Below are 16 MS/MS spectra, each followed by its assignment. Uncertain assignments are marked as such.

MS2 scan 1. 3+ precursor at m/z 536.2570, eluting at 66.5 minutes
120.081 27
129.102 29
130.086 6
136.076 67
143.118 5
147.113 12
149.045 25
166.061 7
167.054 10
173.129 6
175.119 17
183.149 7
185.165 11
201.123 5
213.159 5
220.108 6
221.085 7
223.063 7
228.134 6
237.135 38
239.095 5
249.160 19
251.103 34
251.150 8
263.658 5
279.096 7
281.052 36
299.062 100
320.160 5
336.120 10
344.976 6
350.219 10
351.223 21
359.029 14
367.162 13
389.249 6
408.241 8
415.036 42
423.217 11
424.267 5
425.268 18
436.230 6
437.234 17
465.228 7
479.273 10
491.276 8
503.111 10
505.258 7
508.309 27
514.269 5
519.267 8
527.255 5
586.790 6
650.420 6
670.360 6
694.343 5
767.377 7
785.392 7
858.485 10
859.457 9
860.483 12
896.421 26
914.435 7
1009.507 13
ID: unidentified
Neutral mass: 1605.749 Da

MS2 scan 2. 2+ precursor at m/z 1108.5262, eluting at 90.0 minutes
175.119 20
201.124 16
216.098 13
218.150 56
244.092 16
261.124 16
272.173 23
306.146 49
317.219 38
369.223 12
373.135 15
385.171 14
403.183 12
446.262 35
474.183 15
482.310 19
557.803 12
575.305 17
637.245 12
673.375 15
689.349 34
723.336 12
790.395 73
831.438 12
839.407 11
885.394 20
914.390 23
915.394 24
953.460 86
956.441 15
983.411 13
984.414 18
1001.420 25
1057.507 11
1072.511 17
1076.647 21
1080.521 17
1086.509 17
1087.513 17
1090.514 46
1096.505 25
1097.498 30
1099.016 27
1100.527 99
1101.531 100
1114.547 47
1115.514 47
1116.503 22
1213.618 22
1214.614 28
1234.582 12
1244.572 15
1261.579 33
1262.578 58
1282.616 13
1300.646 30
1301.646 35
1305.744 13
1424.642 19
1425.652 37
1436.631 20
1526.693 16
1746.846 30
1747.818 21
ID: TGFYCKLCSLFYTNEEVAK - 99%
Modified residues: none
Taxon: Homo sapiens
Neutral mass: 2215.038 Da
Explained peaks: y2-NH3 = 201.12, y2 = 218.15, b3 = 306.15, y3 = 317.22, internal NEE = 373.14, y4 = 446.26, internal TNEE = 474.18, y5 = 575.31, y6 = 689.35, y7 = 790.40, y8 = 953.46, y9 = 1100.53, y9 M+1 = 1101.53, y10 = 1213.62, y10 M+1 = 1214.61, y11 = 1300.65, y11 M+1 = 1301.65

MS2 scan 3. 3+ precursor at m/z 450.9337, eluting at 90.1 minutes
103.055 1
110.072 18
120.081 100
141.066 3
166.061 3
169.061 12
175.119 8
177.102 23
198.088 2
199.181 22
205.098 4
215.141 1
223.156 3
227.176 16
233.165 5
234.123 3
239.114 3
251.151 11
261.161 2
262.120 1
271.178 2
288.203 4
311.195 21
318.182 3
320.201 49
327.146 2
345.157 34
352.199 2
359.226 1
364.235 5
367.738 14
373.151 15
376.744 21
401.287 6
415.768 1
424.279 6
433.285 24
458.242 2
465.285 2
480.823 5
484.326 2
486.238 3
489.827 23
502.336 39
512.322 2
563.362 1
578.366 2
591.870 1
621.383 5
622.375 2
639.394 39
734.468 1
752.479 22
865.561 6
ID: [Glu->pyro-Glu]-EGGFLLLHTLLR - 75%
Neutral mass: 1349.779 Da
Explained peaks: Imm-H = 110.07, Imm-F = 120.08, a2 = 141.07, b2 = 169.06, y1 = 175.12, internal GF-CO = 177.10, a3 = 198.09, internal LL-CO = 199.18, internal GF = 205.10, internal TL = 215.14, internal LH-CO = 223.16, internal LL = 227.18, internal FL-CO = 233.17, internal HT = 239.11, internal LH = 251.15, internal FL = 261.16, internal GGF = 262.12, y2-NH3 = 271.18, y2 = 288.20, y5-H2O 2+ = 311.20, internal GFL = 318.18, y5 2+ = 320.20, a4 = 345.16, internal LHT = 352.20, internal LLH = 364.24, y6-H2O 2+ = 367.74, b4 = 373.15, y6 2+ = 376.74, y3 = 401.29, y7-H2O 2+ = 424.28, y7 2+ = 433.29, a5 = 458.24, internal LLHT = 465.29, y8-H2O 2+ = 480.82, y4-H2O = 484.33, b5 = 486.24, y8 2+ = 489.83, y4 = 502.34, y9 2+ = 563.36, y10 2+ = 591.87, y5-H2O = 621.38, y5 = 639.39, y6-H2O = 734.47, y6 = 752.48, y7 = 865.56

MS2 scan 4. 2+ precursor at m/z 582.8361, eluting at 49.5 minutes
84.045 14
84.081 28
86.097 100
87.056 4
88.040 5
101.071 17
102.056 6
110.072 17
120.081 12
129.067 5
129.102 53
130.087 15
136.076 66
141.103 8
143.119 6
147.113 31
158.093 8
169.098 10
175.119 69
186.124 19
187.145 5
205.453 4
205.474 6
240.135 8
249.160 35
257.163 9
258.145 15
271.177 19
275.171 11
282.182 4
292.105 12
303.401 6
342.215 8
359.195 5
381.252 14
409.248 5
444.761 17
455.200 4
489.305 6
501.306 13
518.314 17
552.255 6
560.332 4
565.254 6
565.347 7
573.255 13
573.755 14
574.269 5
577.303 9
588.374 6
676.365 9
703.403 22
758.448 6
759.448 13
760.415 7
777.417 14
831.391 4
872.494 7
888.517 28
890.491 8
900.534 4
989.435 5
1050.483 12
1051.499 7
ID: YLK[Carbamidomethyl]DVTLQK - 65%; YLKD[Carbamidomethyl]VTLQK - 10%
Neutral mass: 1163.658 Da
Explained peaks for the first candidate: Imm-Q-NH3 = 84.05, Imm-K-NH3 = 84.08, Imm-L/I = 86.10, Imm-D = 88.04, Imm-Q = 101.07, y1-H2O = 129.10, y1-NH3 = 130.09, Imm-Y = 136.08, y1 = 147.11, a2 = 249.16, y2-H2O = 257.16, y2-NH3 = 258.15, y2 = 275.17, y7 2+ = 444.76, y4 = 489.31, y8 2+ = 501.31, b4 = 577.30, y5 = 588.37, b5 = 676.37, y6 = 703.40, b6 = 777.42, b7-H2O = 872.49, y7 = 888.52, b7 = 890.49

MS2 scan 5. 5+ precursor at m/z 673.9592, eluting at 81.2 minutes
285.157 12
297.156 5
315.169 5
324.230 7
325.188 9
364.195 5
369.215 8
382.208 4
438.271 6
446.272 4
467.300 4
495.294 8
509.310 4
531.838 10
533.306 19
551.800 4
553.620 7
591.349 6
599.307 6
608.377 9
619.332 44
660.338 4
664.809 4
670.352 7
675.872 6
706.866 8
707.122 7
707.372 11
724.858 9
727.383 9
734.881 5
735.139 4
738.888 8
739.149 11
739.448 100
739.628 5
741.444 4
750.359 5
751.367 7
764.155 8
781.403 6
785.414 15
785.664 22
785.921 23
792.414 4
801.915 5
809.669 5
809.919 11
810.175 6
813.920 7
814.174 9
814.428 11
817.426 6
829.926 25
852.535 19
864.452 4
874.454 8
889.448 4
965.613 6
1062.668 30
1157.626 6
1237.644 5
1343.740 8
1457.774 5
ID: LNSVQSSERPLFLVHPIEGSTTVFH[Carbamidomethyl]SLASR - 40%
Neutral mass: 3364.760 Da
Explained peaks: b3-H2O = 297.16, b3 = 315.17, y6 2+ = 364.20, y4 = 446.27, y5 = 533.31, y15 3+ = 553.62, y16 3+ = 599.31, y12 2+ = 660.34, prec-H2O 5+ = 670.35, y13 2+ = 724.86, y6 = 727.38, y14 2+ = 781.40, y15 2+ = 829.93, y7 = 874.45, y16-H2O 2+ = 889.45, b23-H2O 2+ = 1237.64

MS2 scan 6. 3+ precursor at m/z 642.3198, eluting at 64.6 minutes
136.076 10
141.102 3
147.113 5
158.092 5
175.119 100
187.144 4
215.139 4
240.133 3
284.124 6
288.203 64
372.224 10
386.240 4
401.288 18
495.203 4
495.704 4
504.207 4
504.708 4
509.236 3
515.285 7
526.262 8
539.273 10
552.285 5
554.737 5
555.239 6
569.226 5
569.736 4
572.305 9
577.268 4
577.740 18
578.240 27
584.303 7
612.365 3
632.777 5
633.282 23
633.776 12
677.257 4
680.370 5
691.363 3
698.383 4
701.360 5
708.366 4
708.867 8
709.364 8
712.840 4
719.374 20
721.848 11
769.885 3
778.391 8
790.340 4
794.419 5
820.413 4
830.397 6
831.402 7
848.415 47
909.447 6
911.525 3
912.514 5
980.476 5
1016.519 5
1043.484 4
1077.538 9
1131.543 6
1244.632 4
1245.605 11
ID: KGTVEGFEPADNKC[Trioxidation]LLR - 75%
Neutral mass: 1923.938 Da
Explained peaks: y1-NH3 = 158.09, y1 = 175.12, internal PAD = 284.12, y2 = 288.20, b4 = 386.24, y3 = 401.29, b5 = 515.29, internal PADNK = 526.26, y9 2+ = 539.27, y4 = 552.29, b6 = 572.31, internal PADNKC[Trioxidation] = 677.26, y5 = 680.37, b7-H2O = 701.36, b7 = 719.37, y6 = 794.42, b8-H2O = 830.40, b8 = 848.42, y7 = 909.45, y8 = 980.48, y9 = 1077.54, b11 = 1131.54

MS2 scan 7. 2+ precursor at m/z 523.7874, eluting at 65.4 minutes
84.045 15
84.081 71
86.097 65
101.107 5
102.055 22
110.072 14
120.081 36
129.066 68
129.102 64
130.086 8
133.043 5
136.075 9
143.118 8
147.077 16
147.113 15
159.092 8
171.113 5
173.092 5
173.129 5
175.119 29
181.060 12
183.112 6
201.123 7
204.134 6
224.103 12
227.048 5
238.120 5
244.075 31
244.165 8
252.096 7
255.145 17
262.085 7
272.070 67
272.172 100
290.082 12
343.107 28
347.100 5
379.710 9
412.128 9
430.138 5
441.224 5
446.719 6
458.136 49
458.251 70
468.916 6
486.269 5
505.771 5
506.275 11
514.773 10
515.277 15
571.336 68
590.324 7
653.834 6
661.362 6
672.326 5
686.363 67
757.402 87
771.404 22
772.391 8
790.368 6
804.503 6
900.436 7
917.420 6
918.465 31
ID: KFVADGIFK, carrying a sodium ion in place of a proton (+21.982 Da) at an undetermined site - 65%
Neutral mass: 1045.560 Da
Explained peaks: Imm-K-NH3 = 84.08, Imm-L/I = 86.10, a1 = 101.11, Imm-F = 120.08, y1-H2O = 129.10, y1-NH3 = 130.09, y1 = 147.11, prec-H2O 2+ = 514.77, prec-NH3 2+ = 515.28, y6 = 672.33, y7 = 771.40, y8 = 918.47

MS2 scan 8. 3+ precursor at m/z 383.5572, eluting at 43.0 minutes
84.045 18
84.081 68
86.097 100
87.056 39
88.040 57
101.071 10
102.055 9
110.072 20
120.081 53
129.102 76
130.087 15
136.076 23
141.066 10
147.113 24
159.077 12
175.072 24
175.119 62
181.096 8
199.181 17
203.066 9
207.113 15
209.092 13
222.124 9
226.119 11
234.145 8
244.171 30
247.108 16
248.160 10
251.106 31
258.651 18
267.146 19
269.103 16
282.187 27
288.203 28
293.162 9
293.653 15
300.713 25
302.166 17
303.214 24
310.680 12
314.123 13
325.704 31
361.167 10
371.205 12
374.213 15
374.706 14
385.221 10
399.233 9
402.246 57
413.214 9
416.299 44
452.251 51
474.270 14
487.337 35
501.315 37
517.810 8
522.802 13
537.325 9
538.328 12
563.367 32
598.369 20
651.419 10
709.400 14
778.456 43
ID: NKQPT[Dehydrated]PVNIR - 90%
Modified residues: dehydration on T5
Taxon: Homo sapiens
Neutral mass: 1147.650 Da
Explained peaks: Imm-Q-NH3 = 84.05, Imm-K-NH3 = 84.08, Imm-L/I = 86.10, a1 = 87.06, Imm-Q = 101.07, y1 = 175.12, b2-NH3 = 226.12, b5-H2O 2+ = 267.15, y2 = 288.20, b3 = 371.21, b7 2+ = 374.21, y3-NH3 = 385.22, y3 = 402.25, y4 = 501.32, y9 2+ = 517.81, y5 = 598.37, y7 = 778.46

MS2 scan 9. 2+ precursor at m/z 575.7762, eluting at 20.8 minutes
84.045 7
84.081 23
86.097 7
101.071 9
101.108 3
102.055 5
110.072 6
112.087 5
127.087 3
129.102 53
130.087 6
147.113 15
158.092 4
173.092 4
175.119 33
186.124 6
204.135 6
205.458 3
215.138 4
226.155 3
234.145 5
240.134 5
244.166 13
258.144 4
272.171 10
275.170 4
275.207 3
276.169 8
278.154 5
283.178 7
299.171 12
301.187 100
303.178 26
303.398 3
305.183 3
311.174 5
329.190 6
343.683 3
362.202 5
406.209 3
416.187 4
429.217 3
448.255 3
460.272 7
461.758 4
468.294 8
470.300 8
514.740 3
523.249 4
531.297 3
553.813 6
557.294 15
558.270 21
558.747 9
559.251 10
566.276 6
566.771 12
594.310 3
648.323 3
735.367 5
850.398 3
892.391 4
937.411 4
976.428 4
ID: [Carbamidomethyl]-RSDSVSASER - 35%
Neutral mass: 1149.538 Da
Explained peaks: Imm-E-H2O = 84.05, Imm-E = 102.06, Imm-R-NH3 = 112.09, y1-NH3 = 158.09, y1 = 175.12, b3 = 416.19, prec-H2O 2+ = 566.77, y6 = 648.32, y7 = 735.37, y8 = 850.40, y9 = 937.41, b9 = 976.43

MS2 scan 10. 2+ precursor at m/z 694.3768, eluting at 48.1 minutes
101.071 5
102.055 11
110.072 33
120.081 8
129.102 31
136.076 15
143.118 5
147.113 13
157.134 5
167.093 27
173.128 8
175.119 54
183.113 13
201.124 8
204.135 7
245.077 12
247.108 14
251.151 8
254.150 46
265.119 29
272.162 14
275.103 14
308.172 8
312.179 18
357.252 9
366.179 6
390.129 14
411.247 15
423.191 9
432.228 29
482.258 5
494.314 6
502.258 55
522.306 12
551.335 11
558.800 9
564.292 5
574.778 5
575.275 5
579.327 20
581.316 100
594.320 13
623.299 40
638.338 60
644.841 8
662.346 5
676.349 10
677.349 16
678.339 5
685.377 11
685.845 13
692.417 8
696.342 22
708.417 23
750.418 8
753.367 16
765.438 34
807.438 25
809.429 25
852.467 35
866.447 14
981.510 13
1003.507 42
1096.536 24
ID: VTAIH[Carbamidomethyl]IDPATHR - 70%
Neutral mass: 1386.739 Da
Explained peaks: Imm-H = 110.07, a2 = 173.13, y1 = 175.12, b2-H2O = 183.11, b2 = 201.12, b3-H2O = 254.15, b3 = 272.16, internal IH[Carbamidomethyl] = 308.17, y2 = 312.18, y8 2+ = 502.26, a5 = 551.34, y9 2+ = 558.80, y5-NH3 = 564.29, b5 = 579.33, y5 = 581.32, y10 2+ = 594.32, y11 2+ = 644.84, y6-H2O = 678.34, prec-H2O 2+ = 685.38, b6 = 692.42, y6 = 696.34, b7 = 807.44, y7 = 809.43, y8 = 1003.51

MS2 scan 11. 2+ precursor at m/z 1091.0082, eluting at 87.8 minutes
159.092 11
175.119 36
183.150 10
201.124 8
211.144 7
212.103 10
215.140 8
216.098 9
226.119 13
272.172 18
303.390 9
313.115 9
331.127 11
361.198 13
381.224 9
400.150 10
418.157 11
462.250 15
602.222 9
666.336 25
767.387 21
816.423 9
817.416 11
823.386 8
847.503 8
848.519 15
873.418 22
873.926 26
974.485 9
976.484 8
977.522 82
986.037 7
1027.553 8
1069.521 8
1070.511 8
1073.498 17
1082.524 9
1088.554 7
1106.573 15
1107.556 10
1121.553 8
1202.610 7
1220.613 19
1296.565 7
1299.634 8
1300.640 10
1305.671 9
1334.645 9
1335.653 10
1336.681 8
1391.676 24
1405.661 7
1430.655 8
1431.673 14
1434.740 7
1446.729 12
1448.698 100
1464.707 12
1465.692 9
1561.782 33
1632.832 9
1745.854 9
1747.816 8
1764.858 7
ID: DSQSW[Oxidation]IGGNNEPLTGFTWR - 90%
Modified residues: oxidation on W5
Taxon: Homo sapiens
Neutral mass: 2180.002 Da
Explained peaks: Imm-W = 159.09, y1 = 175.12, internal PL-CO = 183.15, internal PL = 211.14, internal LT = 215.14, internal SQ = 216.10, b3-H2O = 313.12, b3 = 331.13, y2 = 361.20, b4-H2O = 400.15, b4 = 418.16, y3 = 462.25, b5-H2O = 602.22, y5 = 666.34, y6 = 767.39, y15-H2O 2+ = 873.42, y15-NH3 2+ = 873.93, y8 = 977.52, y9-H2O = 1088.55, y9 = 1106.57, y10-H2O = 1202.61, y10 = 1220.61, y11 = 1334.65, y11 M+1 = 1335.65, y12 = 1391.68, y13-NH3 = 1431.67, y13 = 1448.70, y14 = 1561.78, y15-H2O = 1745.85

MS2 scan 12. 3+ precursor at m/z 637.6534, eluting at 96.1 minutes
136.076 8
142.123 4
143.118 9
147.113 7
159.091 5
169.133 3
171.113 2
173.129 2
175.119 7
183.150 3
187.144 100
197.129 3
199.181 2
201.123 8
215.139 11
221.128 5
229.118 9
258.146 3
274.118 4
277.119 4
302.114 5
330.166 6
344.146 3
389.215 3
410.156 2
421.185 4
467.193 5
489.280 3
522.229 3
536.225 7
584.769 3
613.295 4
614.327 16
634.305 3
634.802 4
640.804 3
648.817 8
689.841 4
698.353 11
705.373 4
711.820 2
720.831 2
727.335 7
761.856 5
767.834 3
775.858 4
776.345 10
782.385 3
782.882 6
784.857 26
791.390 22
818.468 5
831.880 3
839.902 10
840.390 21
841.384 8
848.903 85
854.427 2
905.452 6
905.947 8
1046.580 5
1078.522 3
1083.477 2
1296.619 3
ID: TIDWVAFAEIIPQNQK plus a potassium ion in place of a proton (+37.956 Da), site not determined - 90%
Taxon: Homo sapiens
Neutral mass: 1909.938 Da
Explained peaks: internal VA-CO = 143.12, y1 = 147.11, Imm-W = 159.09, internal VA = 171.11, a2 = 187.14, b2-H2O = 197.13, internal ID-CO = 201.12, b2 = 215.14, internal ID = 229.12, y2-NH3 = 258.15, internal DW-CO = 274.12, internal DW = 302.11, b3 = 330.17, y3 = 389.22, y10 2+ = 613.30, y5 = 614.33, y11 2+ = 648.82, y12-NH3 2+ = 689.84, y12 2+ = 698.35, y13-H2O 2+ = 782.39, y13-NH3 2+ = 782.88, y13 2+ = 791.39, y14-H2O 2+ = 839.90, y14-NH3 2+ = 840.39, y14 2+ = 848.90, y15 2+ = 905.45, y15 2+ M+1 = 905.95, y9 = 1078.52, y11 = 1296.62

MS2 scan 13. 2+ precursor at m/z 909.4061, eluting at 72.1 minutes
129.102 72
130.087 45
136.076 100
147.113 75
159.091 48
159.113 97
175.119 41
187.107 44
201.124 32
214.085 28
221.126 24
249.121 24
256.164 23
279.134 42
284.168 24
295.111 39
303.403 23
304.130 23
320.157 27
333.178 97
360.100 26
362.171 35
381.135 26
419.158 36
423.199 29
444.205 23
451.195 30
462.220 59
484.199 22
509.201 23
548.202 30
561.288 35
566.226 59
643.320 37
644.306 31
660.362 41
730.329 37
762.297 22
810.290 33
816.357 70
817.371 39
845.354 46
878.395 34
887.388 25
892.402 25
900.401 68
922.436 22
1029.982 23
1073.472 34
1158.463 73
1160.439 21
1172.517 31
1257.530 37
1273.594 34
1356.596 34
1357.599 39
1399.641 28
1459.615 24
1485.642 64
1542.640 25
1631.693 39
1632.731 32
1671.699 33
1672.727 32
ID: unassigned
Neutral mass: 1816.798 Da

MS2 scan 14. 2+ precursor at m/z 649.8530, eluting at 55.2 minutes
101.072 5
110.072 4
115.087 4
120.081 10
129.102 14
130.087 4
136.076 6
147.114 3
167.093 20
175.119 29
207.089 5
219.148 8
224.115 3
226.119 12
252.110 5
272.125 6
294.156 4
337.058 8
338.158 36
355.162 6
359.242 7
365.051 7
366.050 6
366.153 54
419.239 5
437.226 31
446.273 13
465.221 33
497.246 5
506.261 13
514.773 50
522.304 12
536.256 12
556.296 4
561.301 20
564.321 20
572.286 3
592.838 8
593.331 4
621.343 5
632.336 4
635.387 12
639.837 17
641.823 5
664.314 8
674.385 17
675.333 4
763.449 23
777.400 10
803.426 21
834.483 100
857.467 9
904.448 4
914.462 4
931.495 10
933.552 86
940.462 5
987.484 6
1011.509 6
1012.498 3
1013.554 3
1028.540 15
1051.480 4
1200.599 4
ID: GGGH[Carbamidomethyl]VAQIYAIR - 75%
Neutral mass: 1297.691 Da
Explained peaks: Imm-Q = 101.07, Imm-H = 110.07, Imm-Y = 136.08, y1 = 175.12, internal GH[Carbamidomethyl]-CO = 224.12, internal GH[Carbamidomethyl] = 252.11, internal H[Carbamidomethyl]V = 294.16, a4 = 338.16, y3 = 359.24, b4 = 366.15, a5 = 437.23, b5 = 465.22, b10-H2O 2+ = 497.25, b10 2+ = 506.26, y4 = 522.30, b6 = 536.26, y9 2+ = 564.32, y10 2+ = 592.84, y11 2+ = 621.34, y5 = 635.39, b7 = 664.31, y6 = 763.45, b8 = 777.40, y7 = 834.48, y8 = 933.55, b9 = 940.46, b10 = 1011.51

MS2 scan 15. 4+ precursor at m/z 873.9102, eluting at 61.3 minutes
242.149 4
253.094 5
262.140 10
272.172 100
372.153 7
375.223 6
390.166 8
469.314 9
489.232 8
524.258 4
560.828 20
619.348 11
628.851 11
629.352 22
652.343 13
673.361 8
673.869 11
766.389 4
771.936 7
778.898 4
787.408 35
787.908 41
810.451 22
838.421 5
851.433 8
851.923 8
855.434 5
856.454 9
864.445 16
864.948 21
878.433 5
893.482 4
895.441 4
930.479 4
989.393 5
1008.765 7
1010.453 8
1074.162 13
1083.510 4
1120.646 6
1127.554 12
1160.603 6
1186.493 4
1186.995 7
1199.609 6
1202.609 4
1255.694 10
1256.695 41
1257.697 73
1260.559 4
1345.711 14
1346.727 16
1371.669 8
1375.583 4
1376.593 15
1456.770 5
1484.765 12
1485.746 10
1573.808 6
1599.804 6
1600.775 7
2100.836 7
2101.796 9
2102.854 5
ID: KVQIPVSRPDPEPVSDN[Deamidated]EEDSYDEEIHDPR - 70%; KVQIPVSRPDPEPVSDNEEDSYDEEIHDPR picked at isotope +1 - 15%
Taxon: Homo sapiens
Neutral mass: 3491.612 Da
Explained peaks for the first candidate: y2 = 272.17, b4 = 469.31, y4 = 524.26, b10 2+ = 560.83, internal PVSRPD = 652.34, b12 2+ = 673.87, y6 = 766.39, b14 2+ = 771.94, b16-NH3 2+ = 864.45, b16-NH3 2+ M+1 = 864.95, y7 = 895.44, b17 2+ = 930.48, y26 3+ = 1008.77, y8 = 1010.45, b10 = 1120.65, y20 2+ = 1187.00, y10 = 1260.56, b12 = 1346.73, y11 = 1375.58

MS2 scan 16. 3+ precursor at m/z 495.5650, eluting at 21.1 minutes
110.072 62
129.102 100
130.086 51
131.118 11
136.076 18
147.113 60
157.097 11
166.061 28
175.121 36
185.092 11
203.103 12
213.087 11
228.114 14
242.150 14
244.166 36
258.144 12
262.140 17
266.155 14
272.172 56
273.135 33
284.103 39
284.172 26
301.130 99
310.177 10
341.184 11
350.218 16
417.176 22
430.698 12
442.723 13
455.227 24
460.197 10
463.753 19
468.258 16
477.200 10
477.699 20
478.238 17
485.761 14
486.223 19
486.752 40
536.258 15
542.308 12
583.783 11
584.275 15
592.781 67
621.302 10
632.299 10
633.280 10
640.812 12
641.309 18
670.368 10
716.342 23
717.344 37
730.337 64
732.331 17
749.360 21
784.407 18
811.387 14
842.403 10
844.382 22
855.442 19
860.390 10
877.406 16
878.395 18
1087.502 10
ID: YHPDKNPNE[Carbamidomethyl]GEK - 60%; YHPDKNPNEGE[Carbamidomethyl]K - 10%
Neutral mass: 1483.673 Da
Explained peaks for the first candidate: Imm-H = 110.07, y1-H2O = 129.10, y1-NH3 = 130.09, Imm-Y = 136.08, y1 = 147.11, y2-H2O = 258.14, a2 = 273.14, b2 = 301.13, internal PDK = 341.18, internal PDKN = 455.23, internal HPDK = 478.24, y10 2+ = 592.78, y5 = 633.28, b5 = 641.31, y6 = 730.34, y7 = 844.38, y9 = 1087.50

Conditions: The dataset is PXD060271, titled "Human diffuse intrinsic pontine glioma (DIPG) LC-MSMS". The origin of the sample is Homo sapiens. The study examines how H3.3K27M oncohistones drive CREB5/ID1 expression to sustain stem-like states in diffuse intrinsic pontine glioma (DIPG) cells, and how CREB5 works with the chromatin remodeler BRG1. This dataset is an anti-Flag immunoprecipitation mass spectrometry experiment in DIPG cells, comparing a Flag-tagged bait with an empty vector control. Proteins were digested with trypsin. Measured on Q Exactive HF (HCD).